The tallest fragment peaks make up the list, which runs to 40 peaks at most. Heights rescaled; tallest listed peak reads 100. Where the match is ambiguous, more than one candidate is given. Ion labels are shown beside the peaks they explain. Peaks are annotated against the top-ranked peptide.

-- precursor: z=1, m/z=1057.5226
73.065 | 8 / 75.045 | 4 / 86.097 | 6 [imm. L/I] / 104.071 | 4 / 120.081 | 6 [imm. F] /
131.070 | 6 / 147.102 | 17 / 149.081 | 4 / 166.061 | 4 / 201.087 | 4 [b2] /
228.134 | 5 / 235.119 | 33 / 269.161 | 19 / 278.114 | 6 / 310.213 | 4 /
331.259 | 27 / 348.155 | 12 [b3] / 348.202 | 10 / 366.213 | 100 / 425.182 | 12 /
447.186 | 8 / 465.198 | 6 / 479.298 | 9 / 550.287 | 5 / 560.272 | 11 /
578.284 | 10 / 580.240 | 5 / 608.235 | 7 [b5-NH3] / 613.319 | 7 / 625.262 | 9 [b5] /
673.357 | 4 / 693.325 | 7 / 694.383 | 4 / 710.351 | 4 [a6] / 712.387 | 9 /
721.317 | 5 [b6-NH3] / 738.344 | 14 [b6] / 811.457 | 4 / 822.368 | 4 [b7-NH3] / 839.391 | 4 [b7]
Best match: AEFYNITSL [99%]
Precursor mass error: +2.4 ppm; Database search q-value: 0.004; Source protein: BTB/POZ domain-containing protein KCTD5 (KCTD5, Q9NXV2); Protein's organism: Homo sapiens

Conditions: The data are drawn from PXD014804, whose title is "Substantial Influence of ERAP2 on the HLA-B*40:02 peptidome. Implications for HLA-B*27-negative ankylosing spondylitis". The sample analysed here came from Homo sapiens. Which protease was used? None; the peptides were measured undigested. How were the spectra acquired? On Q Exactive, using HCD.